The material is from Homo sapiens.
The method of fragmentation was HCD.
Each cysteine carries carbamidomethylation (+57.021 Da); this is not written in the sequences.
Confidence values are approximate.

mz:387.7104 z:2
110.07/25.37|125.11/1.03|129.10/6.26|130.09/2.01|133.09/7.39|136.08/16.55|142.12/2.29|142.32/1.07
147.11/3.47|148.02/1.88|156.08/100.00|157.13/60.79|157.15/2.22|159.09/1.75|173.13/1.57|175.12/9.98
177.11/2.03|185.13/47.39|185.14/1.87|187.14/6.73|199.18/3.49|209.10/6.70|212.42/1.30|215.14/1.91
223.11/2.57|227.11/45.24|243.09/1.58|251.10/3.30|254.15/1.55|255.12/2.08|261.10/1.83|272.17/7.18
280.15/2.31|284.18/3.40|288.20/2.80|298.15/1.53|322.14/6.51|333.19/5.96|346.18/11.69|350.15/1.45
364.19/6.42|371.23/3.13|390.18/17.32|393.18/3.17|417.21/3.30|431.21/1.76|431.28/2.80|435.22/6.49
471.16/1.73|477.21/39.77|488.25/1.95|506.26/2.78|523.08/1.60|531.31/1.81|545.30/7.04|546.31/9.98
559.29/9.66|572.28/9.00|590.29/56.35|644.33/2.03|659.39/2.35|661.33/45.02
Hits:
1) IALSYAH (confidence 99%)
Mods: none | Formula: C36H55N9O10 | Explained intensity: 78% | Protein match: 1-phosphatidylinositol 3-phosphate 5-kinase (PIKFYVE, Q9Y2I7) | Protein positions: 216-222 | Neutral mass: 773.406 Da | Order not shown by the fragments: none
Ion assignments: 110.07 [immonium H]; 136.08 [immonium Y]; 156.08 [y_1]; 157.13 [a_2]; 185.13 [b_2]; 209.10 [y_2-H2O]; 223.11 [internal SY-CO]; 227.11 [y_2]; 251.10 [internal SY]; 322.14 [internal SYA]; 346.18 [internal LSY-H2O]; 364.19 [internal LSY]; 390.18 [y_3]; 435.22 [internal ALSY]; 477.21 [y_4]; 572.28 [y_5-H2O]; 590.29 [y_5]; 661.33 [y_6]